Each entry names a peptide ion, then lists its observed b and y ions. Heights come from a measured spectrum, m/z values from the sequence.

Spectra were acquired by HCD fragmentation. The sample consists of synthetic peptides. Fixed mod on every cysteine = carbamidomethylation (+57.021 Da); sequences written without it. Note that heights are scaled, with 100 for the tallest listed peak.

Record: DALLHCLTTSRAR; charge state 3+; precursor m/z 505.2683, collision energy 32
175.119	4	y1
187.071	17	b2
300.155	20	b3
346.196	2	y6++
402.738	5	y7++
413.239	1	b4
482.753	35	y8++
550.298	1	b5
551.283	100	y9++
590.337	1	y5
607.825	73	y10++
664.367	28	y11++
691.385	2	y6
699.885	2	y12++
804.469	2	y7
964.499	2	y8

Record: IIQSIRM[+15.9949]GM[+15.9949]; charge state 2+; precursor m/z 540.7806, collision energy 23
166.053	45	y1
223.075	5	y2
227.175	55	b2
355.234	32	b3
370.110	7	y3
427.697	84	y7++
442.266	7	b4
484.239	29	y8++
526.211	32	y4
555.350	3	b5
639.295	13	y5
711.451	6	b6
726.327	65	y6
854.386	100	y7
858.487	4	b7
915.508	6	b8
967.470	5	y8

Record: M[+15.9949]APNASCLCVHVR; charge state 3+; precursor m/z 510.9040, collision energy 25
175.119	1	y1
219.080	13	b2
274.187	1	y2
411.246	4	y3
510.315	6	y4
515.750	3	y8++
551.268	5	y9++
608.290	6	y10++
656.816	100	y11++
670.345	5	y5
692.335	6	y12++
783.429	2	y6
943.460	2	y7
1030.492	3	y8
1101.529	3	y9

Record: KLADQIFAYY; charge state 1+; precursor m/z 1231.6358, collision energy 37
182.081	7	y1
242.186	33	b2
313.223	100	b3
345.145	17	y2
428.250	48	b4
556.309	52	b5
669.393	38	b6
816.461	12	b7
887.499	10	b8

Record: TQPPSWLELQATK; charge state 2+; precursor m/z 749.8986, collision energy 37
147.113	28	y1
230.114	80	b2
248.160	39	y2
319.198	30	y3
327.166	2	b3
424.219	3	b4
447.256	21	y4
560.340	34	y5
586.819	32	y10++
635.346	100	y11++
689.383	34	y6
699.375	1	y12++
802.467	37	y7
810.414	1	b7
988.546	24	y8
1075.578	36	y9
1172.631	37	y10
1269.684	35	y11

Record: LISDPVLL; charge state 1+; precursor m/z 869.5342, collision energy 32
227.175	53	b2
245.186	42	y2
314.207	8	b3
344.254	4	y3
429.234	55	b4
441.307	100	y4
526.287	32	b5
556.334	6	y5
625.356	87	b6
738.440	29	b7
756.450	1	y7

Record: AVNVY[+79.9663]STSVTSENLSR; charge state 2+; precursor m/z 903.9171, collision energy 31
171.113	18	b2
175.119	9	y1
262.151	9	y2
285.156	68	b3
375.235	3	y3
384.224	17	b4
489.278	16	y4
618.321	10	y5
627.254	5	b5
705.353	29	y6
806.400	100	y7
905.469	37	y8
992.501	53	y9
1093.548	34	y10
1180.580	78	y11
1423.610	79	y12
1522.678	11	y13

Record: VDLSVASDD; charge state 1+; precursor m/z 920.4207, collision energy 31
134.045	3	y1
215.103	54	b2
249.072	35	y2
328.187	59	b3
336.104	32	y3
407.141	32	y4
415.219	100	b4
506.209	19	y5
514.287	24	b5
585.324	11	b6
593.241	8	y6

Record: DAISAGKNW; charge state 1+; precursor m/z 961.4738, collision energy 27
187.071	6	b2
205.097	1	y1
300.155	27	b3
319.140	20	y2
387.187	20	b4
447.235	43	y3
458.225	30	b5
504.257	76	y4
515.246	35	b6
575.294	42	y5
643.341	34	b7
662.326	85	y6
757.384	100	b8
775.410	29	y7
846.447	18	y8

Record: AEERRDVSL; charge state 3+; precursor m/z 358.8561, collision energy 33
132.102	12	y1
201.087	6	b2
219.134	4	y2
321.670	5	b5++
373.219	2	y6++
379.183	100	b6++
428.717	9	b7++
437.741	5	y7++
472.233	8	b8++
502.262	6	y8++

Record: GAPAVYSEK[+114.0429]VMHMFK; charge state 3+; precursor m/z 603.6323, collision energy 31
129.066	19	b2
147.113	21	y1
226.119	6	b3
294.181	19	y2
297.156	8	b4
347.164	4	y5++
396.224	2	b5
425.222	19	y3
517.767	8	y7++
562.281	25	y4
582.289	6	y8++
625.805	35	y9++
693.321	31	y5
707.336	83	y10++
756.871	79	y11++
792.390	100	y6
840.915	54	y13++
1034.527	10	y7
1163.570	4	y8
1250.602	12	y9
1413.665	6	y10

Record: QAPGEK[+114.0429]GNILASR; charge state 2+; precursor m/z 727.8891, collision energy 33
175.119	3	y1
200.103	3	b2
262.151	4	y2
333.188	8	y3
446.272	8	y4
486.783	3	y8++
551.304	1	y9++
559.356	3	y5
579.815	3	y10++
628.341	100	y11++
663.860	4	y12++
673.399	3	y6
730.421	22	y7
972.559	10	y8
1101.601	3	y9
1158.623	9	y10
1255.675	25	y11

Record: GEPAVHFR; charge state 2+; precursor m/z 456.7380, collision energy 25
187.071	7	b2
322.187	2	y2
363.706	100	y6++
459.246	6	y3
558.315	5	y4
629.352	4	y5
726.405	15	y6

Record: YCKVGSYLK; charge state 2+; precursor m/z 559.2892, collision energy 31
147.113	31	y1
260.197	16	y2
324.101	48	b2
397.742	9	y7++
423.260	5	y3
452.196	8	b3
477.758	59	y8++
510.292	6	y4
551.265	16	b4
567.314	46	y5
608.286	2	b5
666.382	68	y6
695.318	7	b6
794.477	100	y7
858.381	10	b7
954.508	24	y8
971.466	7	b8